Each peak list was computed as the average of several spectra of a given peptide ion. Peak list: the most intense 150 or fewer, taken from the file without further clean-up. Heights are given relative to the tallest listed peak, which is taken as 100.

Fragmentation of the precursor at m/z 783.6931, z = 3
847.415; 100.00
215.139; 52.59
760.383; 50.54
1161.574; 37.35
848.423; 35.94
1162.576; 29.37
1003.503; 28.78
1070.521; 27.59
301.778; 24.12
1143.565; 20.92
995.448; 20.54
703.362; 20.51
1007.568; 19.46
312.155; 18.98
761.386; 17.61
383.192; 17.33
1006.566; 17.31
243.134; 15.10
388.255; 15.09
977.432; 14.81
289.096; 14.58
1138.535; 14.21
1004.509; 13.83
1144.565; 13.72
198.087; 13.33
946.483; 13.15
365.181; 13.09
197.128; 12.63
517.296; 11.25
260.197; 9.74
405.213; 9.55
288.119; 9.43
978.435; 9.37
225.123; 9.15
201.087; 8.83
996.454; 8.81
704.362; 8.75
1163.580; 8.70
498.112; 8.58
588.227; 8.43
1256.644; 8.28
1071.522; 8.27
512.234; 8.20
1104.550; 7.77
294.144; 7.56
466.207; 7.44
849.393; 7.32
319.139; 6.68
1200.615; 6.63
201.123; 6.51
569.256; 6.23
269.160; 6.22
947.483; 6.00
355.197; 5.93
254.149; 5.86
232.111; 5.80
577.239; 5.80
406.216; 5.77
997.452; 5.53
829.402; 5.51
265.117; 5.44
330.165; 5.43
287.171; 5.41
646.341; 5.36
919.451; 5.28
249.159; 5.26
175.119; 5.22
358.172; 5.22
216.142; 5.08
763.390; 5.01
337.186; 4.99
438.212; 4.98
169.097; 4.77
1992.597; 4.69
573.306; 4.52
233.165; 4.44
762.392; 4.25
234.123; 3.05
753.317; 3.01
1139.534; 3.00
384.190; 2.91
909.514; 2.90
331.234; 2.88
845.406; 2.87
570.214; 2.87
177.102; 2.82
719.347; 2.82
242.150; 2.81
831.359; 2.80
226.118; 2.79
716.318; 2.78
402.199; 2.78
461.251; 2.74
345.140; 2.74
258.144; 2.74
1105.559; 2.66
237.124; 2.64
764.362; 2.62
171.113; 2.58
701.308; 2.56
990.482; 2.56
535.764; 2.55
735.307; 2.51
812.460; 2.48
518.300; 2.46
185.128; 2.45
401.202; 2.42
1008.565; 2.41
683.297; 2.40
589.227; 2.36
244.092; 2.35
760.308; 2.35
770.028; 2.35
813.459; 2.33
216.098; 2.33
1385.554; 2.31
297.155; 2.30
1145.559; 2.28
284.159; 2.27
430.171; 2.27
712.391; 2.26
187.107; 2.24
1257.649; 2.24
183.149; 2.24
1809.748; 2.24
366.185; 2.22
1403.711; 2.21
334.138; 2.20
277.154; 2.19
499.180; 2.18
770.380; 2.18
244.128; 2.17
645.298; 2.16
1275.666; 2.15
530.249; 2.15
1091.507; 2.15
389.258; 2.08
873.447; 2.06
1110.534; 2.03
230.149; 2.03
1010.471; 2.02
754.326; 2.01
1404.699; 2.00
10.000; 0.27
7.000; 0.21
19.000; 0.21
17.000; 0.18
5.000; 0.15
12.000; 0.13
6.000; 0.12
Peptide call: ELSAEGFNFIGT[Phospho]GVSGGEEGALK (prob. 0.90); alternatively ELS[Phospho]AEGFNFIGTGVSGGEEGALK (prob. 0.05)
Too few site-determining ions to place the modification firmly.
Theoretical neutral mass: 2348.0573 Da
Bonds covered: 15 of 22
Protein: 6-phosphogluconate dehydrogenase, decarboxylating (gnd, P00350)
Residues: 114-136
Annotated peaks, taking the likeliest candidate: 260.197 y2, 331.234 y3, 388.255 y4, 517.296 y5, 646.341 y6, 703.362 y7, 760.383 y8, 847.415 y9, 946.483 y10, 1003.503 y11, 243.134 b2, 330.165 b3, 401.202 b4, 530.249 b5, 995.448 b9, 829.402 y9-H2O, 1143.565 y13-H3PO4, 1256.644 y14-H3PO4, 1403.711 y15-H3PO4, 225.123 b2-H2O, 312.155 b3-H2O, 383.192 b4-H2O, 512.234 b5-H2O, 569.256 b6-H2O, 716.318 b7-H2O, 831.359 b8-NH3, 977.432 b9-H2O, 1091.507 b10-NH3, 215.139 a2, 169.097 internal VS-H2O, 171.113 internal IG, 185.128 internal AL, 187.107 internal VS, 201.087 internal AE, 201.123 internal LS, 226.118 internal GVS-H2O, 242.150 internal GAL, 244.092 internal GGE, 244.128 internal GVS, 288.119 internal SAE, 319.139 internal GFN, 334.138 internal EGF, 345.140 internal SAEG, 466.207 internal GFNF, 216.142 a2 iso1, 384.190 b4-H2O iso1, 389.258 y4 iso1, 518.300 y5 iso1, 704.362 y7 iso1, 761.386 y8 iso1, 762.392 y8 iso2, 848.423 y9 iso1, 947.483 y10 iso1, 978.435 b9-H2O iso1, 996.454 b9 iso1, 997.452 b9 iso2, 1004.509 y11 iso1, 1144.565 y13-H3PO4 iso1, 1145.559 y13-H3PO4 iso2, 1257.649 y14-H3PO4 iso1, 1404.699 y15-H3PO4 iso1

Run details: Source species: Escherichia coli. Spectra were acquired by HCD fragmentation.